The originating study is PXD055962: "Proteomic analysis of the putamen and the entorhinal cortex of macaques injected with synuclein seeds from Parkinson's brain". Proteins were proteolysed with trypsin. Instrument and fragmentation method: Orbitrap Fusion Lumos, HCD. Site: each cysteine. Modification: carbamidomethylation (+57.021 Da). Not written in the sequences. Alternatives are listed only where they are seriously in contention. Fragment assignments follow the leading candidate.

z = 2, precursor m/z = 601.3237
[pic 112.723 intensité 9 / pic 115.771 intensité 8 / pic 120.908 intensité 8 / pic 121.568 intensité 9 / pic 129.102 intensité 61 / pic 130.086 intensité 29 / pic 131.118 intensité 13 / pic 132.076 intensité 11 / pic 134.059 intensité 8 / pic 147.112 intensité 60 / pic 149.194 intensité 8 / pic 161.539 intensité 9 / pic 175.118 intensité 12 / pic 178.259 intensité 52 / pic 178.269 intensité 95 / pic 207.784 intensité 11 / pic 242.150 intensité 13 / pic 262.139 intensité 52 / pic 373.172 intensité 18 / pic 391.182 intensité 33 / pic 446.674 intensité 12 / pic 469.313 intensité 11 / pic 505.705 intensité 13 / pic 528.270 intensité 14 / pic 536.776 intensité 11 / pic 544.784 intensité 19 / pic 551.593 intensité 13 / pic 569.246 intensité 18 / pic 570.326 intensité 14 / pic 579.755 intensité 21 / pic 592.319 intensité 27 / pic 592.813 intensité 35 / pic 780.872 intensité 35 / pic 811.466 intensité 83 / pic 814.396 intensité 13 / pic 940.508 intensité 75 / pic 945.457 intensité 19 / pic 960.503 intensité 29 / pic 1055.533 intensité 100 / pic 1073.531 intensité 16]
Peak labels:
- 147.112: y1
- 262.139: y2
- 391.182: y3
- 960.503: y8
- 544.784: y9^2+
- 242.150: b2
- 811.466: b7
- 940.508: b8
- 1055.533: b9
- 528.270: b9^2+
- 129.102: y1-H2O
- 130.086: y1-NH3
- 373.172: y3-H2O
- 592.319: prec-H2O^2+
- 592.813: prec-NH3^2+
Leading candidate: LQQKLAEEDK
Probability correct: 99%
Modifications: none; Calculated monoisotopic mass: 1200.6350 Da; Precursor error: -1.8 ppm; Bond coverage: 5 of 9; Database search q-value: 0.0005; Precursor neutral mass: 1200.633 Da; Order not shown by the fragments: Q3-E7